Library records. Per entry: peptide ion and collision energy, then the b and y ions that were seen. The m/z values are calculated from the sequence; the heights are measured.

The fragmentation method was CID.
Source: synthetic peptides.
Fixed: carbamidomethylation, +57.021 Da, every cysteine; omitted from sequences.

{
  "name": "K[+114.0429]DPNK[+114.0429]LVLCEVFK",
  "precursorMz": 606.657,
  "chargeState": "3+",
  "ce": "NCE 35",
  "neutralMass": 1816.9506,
  "masses": [285.138, 294.181, 341.665, 358.172, 393.250, 398.207, 406.206, 447.741, 455.225, 462.749, 504.283, 512.283, 522.292, 568.825, 569.268, 625.352, 648.840, 682.323, 713.361, 730.900, 762.896, 788.414, 795.407, 811.406, 836.430, 894.475, 924.490, 1007.559, 1023.558],
  "heights": [1, 5, 1, 30, 2, 7, 15, 4, 12, 48, 7, 82, 6, 38, 22, 5, 5, 39, 5, 24, 10, 1, 100, 13, 8, 47, 10, 9, 4],
  "ion": ["b4++", "y2", "y5++", "b2", "y3", "y6++", "b5++", "y7++", "b3", "b6++", "y8++", "b7++", "y4", "b8++", "b4", "y9++", "b9++", "y5", "b10++", "y11++", "b11++", "y12++", "y6", "b5", "b12++", "y7", "b6", "y8", "b7"]
}

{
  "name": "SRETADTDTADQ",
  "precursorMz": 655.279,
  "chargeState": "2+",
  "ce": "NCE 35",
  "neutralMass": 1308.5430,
  "masses": [244.140, 262.103, 333.140, 434.188, 474.231, 524.731, 545.268, 549.215, 582.244, 611.763, 660.295, 761.342, 876.369, 977.417, 1048.454, 1066.417, 1163.481],
  "heights": [15, 31, 10, 18, 5, 28, 33, 26, 69, 5, 10, 26, 18, 33, 67, 8, 100],
  "ion": ["b2", "y2", "y3", "y4", "b4", "b10++", "b5", "y5", "b11++", "y11++", "b6", "b7", "b8", "b9", "b10", "y10", "b11"]
}

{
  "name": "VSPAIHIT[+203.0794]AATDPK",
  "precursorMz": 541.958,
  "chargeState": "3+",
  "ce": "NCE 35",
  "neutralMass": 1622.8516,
  "masses": [187.108, 244.166, 468.282, 635.338, 670.856, 690.854, 719.383, 762.899],
  "heights": [11, 26, 6, 1, 1, 11, 100, 11],
  "ion": ["b2", "y2", "b5", "y10++", "y11++", "b12++", "y12++", "y13++"]
}

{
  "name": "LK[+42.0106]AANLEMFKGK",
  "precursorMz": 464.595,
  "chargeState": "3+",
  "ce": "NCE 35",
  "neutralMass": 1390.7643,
  "masses": [204.134, 270.661, 284.197, 305.673, 327.203, 332.229, 355.234, 370.194, 391.724, 426.271, 479.298, 483.758, 519.276, 540.314, 554.795, 594.826, 610.338, 623.337, 639.847, 653.398, 739.381, 782.441],
  "heights": [3, 1, 14, 8, 4, 3, 4, 4, 4, 9, 16, 4, 9, 25, 100, 2, 42, 1, 14, 18, 13, 7],
  "ion": ["y2", "b5++", "b2", "y5++", "b6++", "y3", "b3", "y6++", "b7++", "b4", "y4", "y8++", "y9++", "b5", "y10++", "b10++", "y5", "b11++", "y11++", "b6", "y6", "b7"]
}

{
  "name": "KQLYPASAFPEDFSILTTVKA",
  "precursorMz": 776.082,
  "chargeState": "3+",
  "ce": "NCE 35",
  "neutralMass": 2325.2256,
  "masses": [315.684, 317.218, 370.245, 416.761, 418.266, 430.237, 490.295, 503.771, 519.314, 533.308, 547.808, 552.298, 612.330, 616.819, 630.361, 632.398, 660.856, 674.333, 701.398, 734.390, 745.482, 747.867, 788.430, 791.383, 813.425, 832.514, 847.925, 848.943, 859.467, 897.470, 904.467, 954.991, 979.001, 979.582, 1005.515, 1006.536, 1035.543, 1055.049, 1094.609, 1099.573, 1103.588, 1119.096, 1223.652, 1232.631, 1320.705],
  "heights": [2, 2, 3, 1, 11, 4, 6, 14, 24, 15, 2, 4, 3, 5, 4, 14, 100, 19, 12, 14, 8, 23, 3, 3, 2, 10, 12, 4, 22, 12, 32, 12, 2, 8, 9, 49, 2, 74, 4, 4, 3, 2, 3, 4, 22],
  "ion": ["b5++", "y3", "b3", "y8++", "y4", "b8++", "y9++", "b9++", "y5", "b4", "y10++", "b10++", "y11++", "b11++", "b5", "y6", "y12++", "b12++", "b6", "y13++", "y7", "b13++", "b7", "b14++", "y15++", "y8", "b15++", "y16++", "b8", "y17++", "b16++", "b17++", "y18++", "y9", "b18++", "b9", "y19++", "b19++", "y10", "y20++", "b10", "b20++", "y11", "b11", "y12"]
}

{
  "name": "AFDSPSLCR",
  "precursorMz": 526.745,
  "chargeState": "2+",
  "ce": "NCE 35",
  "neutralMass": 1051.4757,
  "masses": [175.119, 219.113, 316.663, 334.140, 335.150, 360.179, 417.692, 421.172, 448.234, 491.227, 518.225, 535.266, 605.257, 632.318, 718.341, 719.350, 834.377, 878.371],
  "heights": [4, 16, 2, 19, 9, 2, 3, 39, 2, 8, 100, 4, 2, 64, 3, 26, 67, 2],
  "ion": ["y1", "b2", "y5++", "b3", "y2", "y6++", "y7++", "b4", "y3", "y8++", "b5", "y4", "b6", "y5", "b7", "y6", "y7", "b8"]
}

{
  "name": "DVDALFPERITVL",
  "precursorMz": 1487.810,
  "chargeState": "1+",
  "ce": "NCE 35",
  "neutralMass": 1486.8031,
  "masses": [601.403, 661.319, 827.499, 974.567, 1043.516, 1087.651, 1158.688, 1257.647, 1273.715, 1356.716, 1372.783],
  "heights": [5, 1, 4, 2, 3, 2, 100, 2, 3, 6, 34],
  "ion": ["y5", "b6", "y7", "y8", "b9", "y9", "y10", "b11", "y11", "b12", "y12"]
}

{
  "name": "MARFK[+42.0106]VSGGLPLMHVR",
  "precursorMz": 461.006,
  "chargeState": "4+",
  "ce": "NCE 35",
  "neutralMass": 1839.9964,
  "masses": [175.119, 203.085, 219.128, 226.125, 259.148, 271.647, 274.187, 288.158, 326.173, 327.188, 338.684, 356.199, 359.186, 363.867, 376.715, 388.218, 389.222, 411.246, 431.734, 433.257, 445.924, 488.755, 490.279, 494.947, 506.254, 523.279, 533.795, 542.287, 545.297, 546.980, 570.659, 583.329, 593.824, 650.366, 655.371, 668.382, 676.360, 752.424, 775.428],
  "heights": [3, 2, 1, 1, 2, 2, 2, 2, 2, 3, 39, 32, 3, 2, 41, 63, 15, 7, 19, 10, 7, 3, 60, 3, 1, 7, 100, 8, 10, 16, 62, 48, 2, 4, 4, 1, 14, 16, 12],
  "ion": ["y1", "b2", "y5+++", "b5+++", "b6+++", "y4++", "y2", "b7+++", "b9+++", "y9+++", "b5++", "y10+++", "b3", "b10+++", "y6++", "b6++", "y11+++", "y3", "b7++", "y7++", "y12+++", "b9++", "y9++", "y13+++", "b4", "b14+++", "y10++", "y4", "b10++", "y14+++", "y15+++", "y11++", "b11++", "b12++", "y5", "y12++", "b5", "y6", "b6"]
}

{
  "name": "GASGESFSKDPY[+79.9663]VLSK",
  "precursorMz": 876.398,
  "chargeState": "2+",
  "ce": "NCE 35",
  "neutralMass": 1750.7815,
  "masses": [347.229, 402.162, 426.198, 446.297, 489.194, 558.770, 632.305, 636.262, 653.753, 675.821, 689.327, 703.287, 723.294, 740.342, 759.829, 768.853, 786.380, 803.345, 812.369, 847.887, 851.389, 901.407, 966.416, 1029.502, 1063.469, 1116.534, 1263.602, 1306.499, 1350.634, 1405.567, 1518.651, 1605.683, 1623.730],
  "heights": [8, 1, 1, 6, 3, 1, 2, 4, 3, 17, 5, 5, 6, 4, 3, 13, 100, 12, 36, 4, 11, 21, 79, 9, 1, 16, 7, 5, 7, 10, 14, 3, 1],
  "ion": ["y3", "b5", "b9++", "y4", "b6", "y9++", "y10++", "b7", "b12++", "y11++", "y5", "b13++", "b8", "y12++", "b14++", "y13++", "y6", "b15++", "y14++", "y15++", "b9", "y7", "b10", "y8", "b11", "y9", "y10", "b12", "y11", "b13", "b14", "b15", "y14"]
}

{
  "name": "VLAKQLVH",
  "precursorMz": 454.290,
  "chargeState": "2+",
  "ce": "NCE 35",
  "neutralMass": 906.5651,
  "masses": [156.077, 206.650, 213.160, 248.648, 255.145, 270.679, 284.197, 312.695, 327.221, 348.214, 368.229, 376.755, 404.756, 412.292, 496.288, 540.350, 624.383, 653.434, 695.420, 752.503, 808.504],
  "heights": [89, 2, 22, 2, 7, 2, 6, 4, 2, 32, 4, 5, 40, 5, 17, 15, 15, 10, 65, 100, 2],
  "ion": ["y1", "b4++", "b2", "y4++", "y2", "b5++", "b3", "y5++", "b6++", "y6++", "y3", "b7++", "y7++", "b4", "y4", "b5", "y5", "b6", "y6", "b7", "y7"]
}

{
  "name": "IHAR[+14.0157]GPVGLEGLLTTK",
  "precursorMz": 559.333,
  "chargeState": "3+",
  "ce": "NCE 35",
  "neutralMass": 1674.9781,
  "masses": [248.160, 251.150, 316.703, 322.187, 323.693, 349.208, 373.227, 401.738, 437.766, 458.280, 462.292, 466.277, 492.304, 515.811, 522.801, 549.326, 551.312, 575.376, 607.854, 632.398, 664.396, 677.906, 713.425, 714.920, 745.447, 761.440, 765.444, 781.954, 802.468, 874.524, 915.552, 931.546],
  "heights": [2, 13, 2, 1, 3, 6, 16, 11, 1, 38, 5, 3, 2, 6, 35, 3, 8, 3, 11, 27, 8, 5, 100, 4, 5, 22, 1, 10, 5, 3, 3, 12],
  "ion": ["y2", "b2", "y6++", "b3", "b6++", "y3", "b7++", "b8++", "y8++", "b9++", "y4", "y9++", "b4", "y10++", "b10++", "b5", "b11++", "y5", "b12++", "y6", "b13++", "y13++", "y14++", "b14++", "b7", "y7", "b15++", "y15++", "b8", "y8", "b9", "y9"]
}

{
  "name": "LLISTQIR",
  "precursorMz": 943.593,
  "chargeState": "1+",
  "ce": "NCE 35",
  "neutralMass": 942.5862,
  "masses": [288.203, 340.259, 416.262, 427.292, 517.309, 528.339, 604.341, 656.398, 717.425, 769.482, 830.509],
  "heights": [8, 26, 30, 12, 34, 12, 29, 100, 25, 63, 14],
  "ion": ["y2", "b3", "y3", "b4", "y4", "b5", "y5", "b6", "y6", "b7", "y7"]
}

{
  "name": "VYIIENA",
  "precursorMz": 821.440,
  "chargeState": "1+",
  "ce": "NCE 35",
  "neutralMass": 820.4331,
  "masses": [263.139, 333.140, 376.223, 446.225, 489.307, 559.309, 618.350, 722.372, 732.393],
  "heights": [18, 7, 45, 35, 45, 23, 100, 2, 88],
  "ion": ["b2", "y3", "b3", "y4", "b4", "y5", "b5", "y6", "b6"]
}